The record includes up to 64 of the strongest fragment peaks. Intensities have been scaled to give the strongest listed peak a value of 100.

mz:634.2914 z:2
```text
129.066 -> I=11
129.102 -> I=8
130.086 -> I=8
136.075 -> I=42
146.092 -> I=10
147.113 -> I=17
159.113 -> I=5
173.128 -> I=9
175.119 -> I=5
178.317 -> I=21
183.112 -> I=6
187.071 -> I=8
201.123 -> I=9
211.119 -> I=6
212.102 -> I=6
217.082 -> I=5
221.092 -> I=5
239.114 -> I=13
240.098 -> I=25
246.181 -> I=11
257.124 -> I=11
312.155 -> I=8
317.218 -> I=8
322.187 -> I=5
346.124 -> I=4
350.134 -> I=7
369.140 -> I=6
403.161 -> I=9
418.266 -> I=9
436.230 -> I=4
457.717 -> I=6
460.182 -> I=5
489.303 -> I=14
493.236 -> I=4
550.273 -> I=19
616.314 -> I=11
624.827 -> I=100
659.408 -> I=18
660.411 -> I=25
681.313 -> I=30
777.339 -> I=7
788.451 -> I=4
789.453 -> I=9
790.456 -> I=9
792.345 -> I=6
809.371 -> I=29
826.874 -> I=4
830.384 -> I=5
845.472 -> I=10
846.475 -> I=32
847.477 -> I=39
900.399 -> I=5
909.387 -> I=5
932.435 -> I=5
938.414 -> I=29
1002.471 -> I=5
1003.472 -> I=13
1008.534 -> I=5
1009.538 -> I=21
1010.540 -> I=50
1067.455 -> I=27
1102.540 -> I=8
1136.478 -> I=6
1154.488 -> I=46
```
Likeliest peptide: ISEEQMNNFR
Estimated confidence: confident, 99%
Mods: none
Formula: C52H82N16O19S
Monoisotopic mass: 1266.5663 Da
Mass error: +1.5 ppm
Measured neutral mass: 1266.568 Da
Peak labels: 173.128 = a2 | 175.119 = y1 | 183.112 = b2-H2O | 201.123 = b2 | 312.155 = b3-H2O | 322.187 = y2 | 346.124 = int. SEE | 436.230 = y3 | 550.273 = y4 | 681.313 = y5 | 792.345 = y6-NH3 | 809.371 = y6 | 938.414 = y7 | 1067.455 = y8 | 1136.478 = y9-H2O | 1154.488 = y9
Apparently also in the isolation window: QQYGEGIATAVK/2 at m/z 632.83, with 147.113 = y1 | 246.181 = y2 | 257.124 = b2 | 317.218 = y3 | 418.266 = y4 | 489.303 = y5 | 659.408 = y7 | 788.451 = y8 | 845.472 = y9 | 1008.534 = y10

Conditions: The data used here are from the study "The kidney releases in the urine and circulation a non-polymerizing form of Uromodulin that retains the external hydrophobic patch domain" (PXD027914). The sample: organism: Homo sapiens; method: Orbitrap Fusion Lumos, trypsin digest, EThcD. Proteolytic enzyme: trypsin. Method used for fragmentation: HCD.